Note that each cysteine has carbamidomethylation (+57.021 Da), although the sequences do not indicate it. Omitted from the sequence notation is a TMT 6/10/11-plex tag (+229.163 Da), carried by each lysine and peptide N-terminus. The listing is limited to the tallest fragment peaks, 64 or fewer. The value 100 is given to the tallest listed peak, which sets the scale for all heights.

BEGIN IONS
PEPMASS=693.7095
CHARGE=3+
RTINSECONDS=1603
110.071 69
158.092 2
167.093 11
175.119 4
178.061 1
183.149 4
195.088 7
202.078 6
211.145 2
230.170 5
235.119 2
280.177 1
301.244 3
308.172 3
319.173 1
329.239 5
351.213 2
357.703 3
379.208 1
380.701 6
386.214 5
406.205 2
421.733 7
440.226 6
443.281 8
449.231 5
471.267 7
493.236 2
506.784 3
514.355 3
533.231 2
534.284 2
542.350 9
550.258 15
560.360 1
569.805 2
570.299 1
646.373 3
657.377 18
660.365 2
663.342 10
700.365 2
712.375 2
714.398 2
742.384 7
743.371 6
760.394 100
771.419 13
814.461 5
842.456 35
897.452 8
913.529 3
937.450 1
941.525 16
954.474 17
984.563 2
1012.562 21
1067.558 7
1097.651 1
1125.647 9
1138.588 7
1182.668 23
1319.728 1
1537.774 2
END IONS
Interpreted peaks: y1 = 175.119 | y3 = 319.173 | y4 = 406.205 | y5 = 493.236 | y6 = 550.258 | y7 = 663.342 | y8 = 760.394 | y8 2+ = 380.701 | y9 = 897.452 | y9 2+ = 449.231 | y10 = 954.474 | y11 = 1067.558 | y11 2+ = 534.284 | y12 = 1138.588 | y12 2+ = 569.805 | y17 = 1537.774 | b1 = 329.239 | b2 = 443.281 | b3 = 542.350 | b4 = 657.377 | b5 = 714.398 | b6 = 771.419 | b7 = 842.456 | b8 = 941.525 | b9 = 1012.562 | b10 = 1125.647 | b11 = 1182.668 | b12 = 1319.728 | b12 2+ = 660.365 | y1-NH3 = 158.092 | y6-NH3 = 533.231 | y8-H2O = 742.384 | y8-NH3 = 743.371 | y9-H2O 2+ = 440.226 | y10-NH3 = 937.450 | a1 = 301.244 | a3 = 514.355 | a7 = 814.461 | a8 = 913.529 | a9 = 984.563 | a10 = 1097.651 | internal GH-CO = 167.093 | internal PL-CO = 183.149 | internal GH = 195.088 | internal PL = 211.145 | internal HP = 235.119 | internal LGH = 308.172 | internal ALGH = 379.208 | imm H = 110.071 | cleaved tag = 230.170
Possible sequences: {"VNVN(deam)GGAVALGHPLGSSGSR": "50%", "VNVN(deam)GGAVAIGHPLGSSGSR": "50%"}
Leucine and isoleucine cannot be told apart here.
Neutral mass: 2078.107 Da

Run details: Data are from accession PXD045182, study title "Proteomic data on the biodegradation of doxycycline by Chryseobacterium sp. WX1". Sample organism: Chryseobacterium sp. P567. A doxycycline-degrading bacterium, Chryseobacterium sp. WX1, was studied to understand the molecular basis of doxycycline degradation. Cells were grown in triplicate in degradation medium with or without doxycycline (50 mg/L) for 24 h, and proteomes were compared by TMT-labelled quantitative proteomics, with the pooled TMT sample fractionated into 14 runs. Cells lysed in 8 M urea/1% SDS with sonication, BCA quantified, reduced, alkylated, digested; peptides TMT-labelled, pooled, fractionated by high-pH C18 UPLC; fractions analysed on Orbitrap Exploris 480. Conditions of this sample: strain: WX1; material: cells; time: 24 h; medium: doxycycline degradation medium. The protease here was trypsin. Mass spectrometer Orbitrap Exploris 480, fragmentation HCD.